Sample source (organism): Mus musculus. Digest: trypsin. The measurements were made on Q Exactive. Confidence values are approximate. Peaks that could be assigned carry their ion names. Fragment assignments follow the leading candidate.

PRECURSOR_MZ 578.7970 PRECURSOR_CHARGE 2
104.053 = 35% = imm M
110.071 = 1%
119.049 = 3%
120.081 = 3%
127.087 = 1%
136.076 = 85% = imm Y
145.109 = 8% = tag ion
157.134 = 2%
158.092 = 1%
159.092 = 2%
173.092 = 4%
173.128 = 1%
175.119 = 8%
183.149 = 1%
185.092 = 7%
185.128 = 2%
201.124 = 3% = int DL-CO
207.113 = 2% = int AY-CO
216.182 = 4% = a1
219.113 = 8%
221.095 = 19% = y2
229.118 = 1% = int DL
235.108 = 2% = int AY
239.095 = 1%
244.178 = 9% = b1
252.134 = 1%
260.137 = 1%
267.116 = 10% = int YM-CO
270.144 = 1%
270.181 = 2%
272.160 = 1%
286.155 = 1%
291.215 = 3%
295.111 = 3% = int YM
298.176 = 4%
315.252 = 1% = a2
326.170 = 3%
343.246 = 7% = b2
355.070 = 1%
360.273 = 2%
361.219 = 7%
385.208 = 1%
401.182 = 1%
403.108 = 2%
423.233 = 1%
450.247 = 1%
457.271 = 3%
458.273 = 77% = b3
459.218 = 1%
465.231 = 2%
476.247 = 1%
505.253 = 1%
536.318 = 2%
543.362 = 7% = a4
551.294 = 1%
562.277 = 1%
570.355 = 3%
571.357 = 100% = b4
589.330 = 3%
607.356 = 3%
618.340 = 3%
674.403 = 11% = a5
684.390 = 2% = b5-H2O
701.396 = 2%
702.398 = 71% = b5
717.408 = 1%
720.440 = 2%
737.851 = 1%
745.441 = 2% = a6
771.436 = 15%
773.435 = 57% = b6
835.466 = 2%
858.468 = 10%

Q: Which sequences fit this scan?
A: [iTRAQ4plex]-VVDLMAYMA (0.99)

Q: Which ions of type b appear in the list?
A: b1, b2, b3, b4, b5 and b6.

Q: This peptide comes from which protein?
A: Glyceraldehyde-3-phosphate dehydrogenase (Gapdh, P16858), residues 322 to 330; it is shared, with other genes numbering 3.

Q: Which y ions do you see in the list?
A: y2.